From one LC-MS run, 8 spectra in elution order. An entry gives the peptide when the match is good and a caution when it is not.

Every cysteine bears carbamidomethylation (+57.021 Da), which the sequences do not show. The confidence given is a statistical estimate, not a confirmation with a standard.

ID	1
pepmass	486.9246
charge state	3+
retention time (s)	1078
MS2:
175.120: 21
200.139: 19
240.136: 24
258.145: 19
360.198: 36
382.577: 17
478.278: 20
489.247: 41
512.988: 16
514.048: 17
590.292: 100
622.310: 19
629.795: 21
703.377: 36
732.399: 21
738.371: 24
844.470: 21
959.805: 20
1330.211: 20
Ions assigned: y1 at 175.120, y3 at 360.198, y4 at 489.247, y5 at 590.292, y6 at 703.377, b2-NH3 at 240.136, internal KE at 258.145
First choice: QKEIEQITEANR
Assignment confidence: very likely
Modified residues: none
Matched intensity: 54%

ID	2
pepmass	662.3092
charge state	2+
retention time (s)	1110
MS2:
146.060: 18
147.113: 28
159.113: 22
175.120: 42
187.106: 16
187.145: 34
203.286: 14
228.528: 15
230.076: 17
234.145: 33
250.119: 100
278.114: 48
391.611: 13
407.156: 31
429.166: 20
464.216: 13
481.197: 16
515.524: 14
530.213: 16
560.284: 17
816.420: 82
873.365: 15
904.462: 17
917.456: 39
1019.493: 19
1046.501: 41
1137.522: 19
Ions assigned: y1 at 147.113, y8 at 917.456, y9 at 1046.501, b2 at 278.114, b3 at 407.156, a2 at 250.119
First choice: NYETPSDEIQK
Assignment confidence: very likely
Modified residues: none
Matched intensity: 38%

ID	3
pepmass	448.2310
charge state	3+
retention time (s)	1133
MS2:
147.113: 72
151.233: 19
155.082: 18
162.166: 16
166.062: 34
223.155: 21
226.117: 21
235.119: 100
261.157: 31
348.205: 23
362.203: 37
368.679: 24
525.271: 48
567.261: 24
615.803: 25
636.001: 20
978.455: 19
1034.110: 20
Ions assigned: y1 at 147.113, y2 at 261.157, y3 at 362.203, y4 at 525.271, b3 at 348.205, y8-NH3 at 978.455, internal PH at 235.119
First choice: IPHINNEYTNK
Assignment confidence: very likely
Modified residues: none
Matched intensity: 58%

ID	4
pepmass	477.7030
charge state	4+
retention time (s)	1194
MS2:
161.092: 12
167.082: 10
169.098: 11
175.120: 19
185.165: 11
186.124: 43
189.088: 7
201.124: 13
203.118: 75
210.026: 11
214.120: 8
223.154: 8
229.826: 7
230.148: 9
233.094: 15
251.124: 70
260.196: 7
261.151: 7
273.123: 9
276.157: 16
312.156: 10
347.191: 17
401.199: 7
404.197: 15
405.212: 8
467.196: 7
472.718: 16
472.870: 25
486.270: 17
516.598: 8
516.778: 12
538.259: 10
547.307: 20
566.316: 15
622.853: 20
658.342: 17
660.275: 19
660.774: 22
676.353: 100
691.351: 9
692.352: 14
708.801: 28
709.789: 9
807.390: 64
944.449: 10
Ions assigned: y1 at 175.120, y7(2+) at 472.718, y10(2+) at 660.275, y11(2+) at 708.801, y11(3+) at 472.870, b2 at 214.120, a2 at 186.124, y10(2+) M+1 at 660.774
First choice: NVYDPDEMHDEMKER
Assignment confidence: very likely
Modified residues: none
Matched intensity: 21%

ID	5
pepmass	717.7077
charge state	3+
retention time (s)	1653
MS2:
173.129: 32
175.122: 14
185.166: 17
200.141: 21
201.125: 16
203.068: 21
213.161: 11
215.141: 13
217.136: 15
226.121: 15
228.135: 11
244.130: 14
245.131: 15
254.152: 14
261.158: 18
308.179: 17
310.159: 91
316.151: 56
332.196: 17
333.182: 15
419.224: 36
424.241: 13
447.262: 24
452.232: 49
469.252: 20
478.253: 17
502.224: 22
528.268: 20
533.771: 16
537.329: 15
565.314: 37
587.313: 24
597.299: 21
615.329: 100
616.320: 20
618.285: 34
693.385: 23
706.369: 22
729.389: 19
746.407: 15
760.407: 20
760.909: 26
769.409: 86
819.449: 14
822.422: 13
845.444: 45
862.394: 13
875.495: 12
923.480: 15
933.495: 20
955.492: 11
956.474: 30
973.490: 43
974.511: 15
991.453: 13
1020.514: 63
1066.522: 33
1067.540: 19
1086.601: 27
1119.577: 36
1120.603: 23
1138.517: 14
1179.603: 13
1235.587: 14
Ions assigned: nothing assigned
First choice: no peptide assigned

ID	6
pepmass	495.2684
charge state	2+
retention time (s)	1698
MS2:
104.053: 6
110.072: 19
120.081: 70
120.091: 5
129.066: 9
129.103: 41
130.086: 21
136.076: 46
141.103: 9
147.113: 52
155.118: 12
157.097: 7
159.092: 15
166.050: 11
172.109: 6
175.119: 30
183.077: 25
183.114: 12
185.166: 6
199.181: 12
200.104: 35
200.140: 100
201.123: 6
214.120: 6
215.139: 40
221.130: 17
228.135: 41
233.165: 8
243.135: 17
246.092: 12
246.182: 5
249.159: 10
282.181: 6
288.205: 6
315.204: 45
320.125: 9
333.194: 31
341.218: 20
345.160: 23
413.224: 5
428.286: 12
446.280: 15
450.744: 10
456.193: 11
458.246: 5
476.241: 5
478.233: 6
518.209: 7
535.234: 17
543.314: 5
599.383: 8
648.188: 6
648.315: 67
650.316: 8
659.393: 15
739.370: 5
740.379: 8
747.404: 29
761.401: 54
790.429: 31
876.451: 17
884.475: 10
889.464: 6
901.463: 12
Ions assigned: y1 at 147.113, y3 at 315.204, y4 at 428.286, y5 at 543.314, y7 at 747.404, y8 at 876.451, b2 at 243.135, y1-H2O at 129.103, y1-NH3 at 130.086, y2-H2O at 200.140, y2-NH3 at 201.123, a2 at 215.139, internal LPA at 282.181, internal GFD at 320.125, immonium F at 120.081
First choice: IEGFDLPAK
Assignment confidence: very likely
Modified residues: none
Matched intensity: 38%

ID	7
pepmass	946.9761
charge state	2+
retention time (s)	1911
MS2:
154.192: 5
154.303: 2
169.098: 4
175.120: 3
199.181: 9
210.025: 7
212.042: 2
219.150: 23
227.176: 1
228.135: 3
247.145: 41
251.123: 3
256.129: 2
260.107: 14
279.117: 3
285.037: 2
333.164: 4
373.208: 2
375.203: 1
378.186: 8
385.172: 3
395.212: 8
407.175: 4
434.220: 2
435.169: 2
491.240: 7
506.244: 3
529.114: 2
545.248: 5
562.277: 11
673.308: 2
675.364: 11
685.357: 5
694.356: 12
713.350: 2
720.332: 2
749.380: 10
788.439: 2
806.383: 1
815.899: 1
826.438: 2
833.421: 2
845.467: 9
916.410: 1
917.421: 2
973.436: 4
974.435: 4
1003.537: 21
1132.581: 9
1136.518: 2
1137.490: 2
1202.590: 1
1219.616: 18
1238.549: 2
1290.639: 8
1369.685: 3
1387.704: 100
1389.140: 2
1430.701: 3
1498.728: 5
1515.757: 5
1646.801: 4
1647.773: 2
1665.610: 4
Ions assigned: nothing assigned
First choice: unknown

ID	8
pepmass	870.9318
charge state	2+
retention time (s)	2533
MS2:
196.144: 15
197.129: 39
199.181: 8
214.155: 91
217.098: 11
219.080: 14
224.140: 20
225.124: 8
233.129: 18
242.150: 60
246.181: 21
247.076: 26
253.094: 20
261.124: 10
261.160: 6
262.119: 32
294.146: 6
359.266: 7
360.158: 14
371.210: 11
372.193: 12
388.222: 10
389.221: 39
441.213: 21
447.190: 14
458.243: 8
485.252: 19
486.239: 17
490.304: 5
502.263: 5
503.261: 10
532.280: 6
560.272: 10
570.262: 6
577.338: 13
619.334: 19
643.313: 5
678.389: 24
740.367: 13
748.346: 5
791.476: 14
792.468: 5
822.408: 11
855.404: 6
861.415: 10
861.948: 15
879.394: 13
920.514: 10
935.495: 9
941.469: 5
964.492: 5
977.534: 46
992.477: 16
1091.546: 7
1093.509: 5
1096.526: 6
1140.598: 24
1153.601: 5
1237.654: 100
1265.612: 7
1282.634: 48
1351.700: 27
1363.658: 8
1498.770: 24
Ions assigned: y10 at 1282.634, b2 at 247.076, b3 at 360.158, y10-NH3 at 1265.612, b4-H2O at 441.213, a2 at 219.080
First choice: DMLVPNNNNLFFFR
Assignment confidence: toss-up
Another precursor seems to contribute: QLFNPYGEITSMIVK [z=2] - b2 at 242.150, y2 at 246.181, y3 at 359.266, b3 at 389.221, y4 at 490.304, b4 at 503.261, y5 at 577.338, y6 at 678.389, y8 at 920.514, y9 at 977.534, y10 at 1140.598, y11 at 1237.654, y12 at 1351.700, y13 at 1498.770

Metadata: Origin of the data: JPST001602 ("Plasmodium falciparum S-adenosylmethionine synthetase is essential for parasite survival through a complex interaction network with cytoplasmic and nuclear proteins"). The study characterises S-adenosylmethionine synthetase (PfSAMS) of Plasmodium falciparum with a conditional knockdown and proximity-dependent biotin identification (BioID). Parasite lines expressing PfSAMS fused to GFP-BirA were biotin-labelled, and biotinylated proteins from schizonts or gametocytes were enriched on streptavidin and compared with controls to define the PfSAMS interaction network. Biotin labelling (50 µM); streptavidin bead enrichment; SP3 tryptic digestion; nanoLC on HSS-T3 C18 with a 40-min gradient; Orbitrap Exploris 480 positive-mode DDA Top10; label-free quantification in MaxQuant; three technical replicates. Sample details: organism: Plasmodium falciparum; strain: NF54; extract: streptavidin pull-down of biotinylated proteins; method: nanoLC-MS/MS Orbitrap Exploris 480 DDA positive mode. The proteins underwent trypsin digestion. The technique used to fragment the peptides was HCD.